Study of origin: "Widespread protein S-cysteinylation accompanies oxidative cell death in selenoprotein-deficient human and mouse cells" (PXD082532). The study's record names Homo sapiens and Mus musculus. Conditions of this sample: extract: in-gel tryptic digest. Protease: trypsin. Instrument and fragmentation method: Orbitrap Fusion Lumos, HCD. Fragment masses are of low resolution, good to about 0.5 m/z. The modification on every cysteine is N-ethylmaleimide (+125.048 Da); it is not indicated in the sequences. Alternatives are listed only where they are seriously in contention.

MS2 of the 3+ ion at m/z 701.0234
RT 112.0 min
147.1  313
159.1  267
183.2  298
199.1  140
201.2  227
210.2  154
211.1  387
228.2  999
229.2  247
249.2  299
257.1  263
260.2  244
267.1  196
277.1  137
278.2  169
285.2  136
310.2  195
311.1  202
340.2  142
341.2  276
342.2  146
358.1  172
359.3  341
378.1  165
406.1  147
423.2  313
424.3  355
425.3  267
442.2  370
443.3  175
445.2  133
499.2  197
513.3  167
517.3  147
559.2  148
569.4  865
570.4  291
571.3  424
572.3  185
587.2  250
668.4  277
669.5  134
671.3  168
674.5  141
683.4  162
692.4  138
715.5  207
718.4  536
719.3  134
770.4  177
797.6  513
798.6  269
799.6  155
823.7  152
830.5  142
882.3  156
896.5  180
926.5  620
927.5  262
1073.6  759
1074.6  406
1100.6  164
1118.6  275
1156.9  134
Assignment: (+42.01)-ANITFEYM(+15.99)FEEVPIVIK (85%); alternatively other (15%)
Mods: acetylation on the N-terminus and oxidation on M8; Explained intensity: 53%; Bond coverage: 12 of 16; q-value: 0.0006; From protein: Eukaryotic translation initiation factor 3 subunit H (EIF3H, O15372); Position in protein: 190-206; Taxon: Homo sapiens; Precursor neutral mass: 2100.048 Da; Order not fixed by the main ion series: A1-N2, F5-E6, Y7-M8, P13-I14
Assignments: y1 = 147.1, y2 = 260.2, y3 = 359.3, y5 = 569.4, y5^2+ = 285.2, y6 = 668.4, y7 = 797.6, y8 = 926.5, y9 = 1073.6, y11^2+ = 692.4, y13^2+ = 830.5, b2 = 228.2, b3 = 341.2, b4 = 442.2, b6 = 718.4, b2-18 = 210.2, b4-18 = 424.3, b5-18 = 571.3, y5 isotope = 570.4, y6 isotope = 669.5, b6 isotope = 719.3, y7 isotope = 798.6, y8 isotope = 927.5, y9 isotope = 1074.6